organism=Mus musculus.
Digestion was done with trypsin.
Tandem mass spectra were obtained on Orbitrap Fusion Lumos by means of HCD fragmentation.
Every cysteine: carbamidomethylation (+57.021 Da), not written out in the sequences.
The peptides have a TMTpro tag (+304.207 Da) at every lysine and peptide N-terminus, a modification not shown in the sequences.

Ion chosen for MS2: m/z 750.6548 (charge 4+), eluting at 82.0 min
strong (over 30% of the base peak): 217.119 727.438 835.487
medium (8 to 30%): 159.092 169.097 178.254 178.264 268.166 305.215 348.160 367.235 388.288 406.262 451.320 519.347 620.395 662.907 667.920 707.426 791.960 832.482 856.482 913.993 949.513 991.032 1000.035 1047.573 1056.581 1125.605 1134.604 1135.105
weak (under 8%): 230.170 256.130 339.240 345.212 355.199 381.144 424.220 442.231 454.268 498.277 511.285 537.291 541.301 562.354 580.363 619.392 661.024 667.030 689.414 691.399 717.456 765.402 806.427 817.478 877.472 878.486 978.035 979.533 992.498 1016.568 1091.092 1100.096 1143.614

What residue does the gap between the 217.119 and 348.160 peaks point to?
That is a gap of 131.041, so it matches methionine (M) (residue mass 131.040).

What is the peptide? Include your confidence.
* TITSQWKEEDATLSSPAVVMPT: firm

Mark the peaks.
- W immonium, 159.092
- internal-PA, 169.097
- y2, 217.119
- internal-SPA, 256.130
- internal-PAV, 268.166
- tag ion, 305.215
- y3, 348.160
- internal-SPAV, 355.199
- internal-PAVV, 367.235
- b1, 406.262
- internal-PAVVM, 498.277
- b2, 519.347
- internal-KE, 562.354
- internal-WK, 619.392
- b3, 620.395
- b4-H2O, 689.414
- internal-KEE, 691.399
- b4, 707.426
- b7++, 727.438
- b8++, 791.960
- internal-KEED, 806.427
- b5-H2O, 817.478
- b5, 835.487
- b9++, 856.482
- internal-WKEE, 877.472
- b10++, 913.993
- b11++, 949.513
- b12-H2O++, 991.032
- b12++, 1000.035
- b13-H2O++, 1047.573
- b13++, 1056.581
- b14-H2O++, 1091.092
- b14++, 1100.096
- b15-H2O++, 1134.604
- b15-NH3++, 1135.105
- b15++, 1143.614

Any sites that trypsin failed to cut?
1 skipped, after K7.

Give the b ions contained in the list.
b1, b2, b3, b4, b5, b7, b8, b9, b10, b11, b12, b13, b14 and b15.

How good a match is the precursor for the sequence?
Compared with the calculated m/z (750.6527), the error amounts to +2.8 ppm.

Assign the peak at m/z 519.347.
The ion b2 accounts for m/z 519.347: the first 2 residues (TI), charge 1+.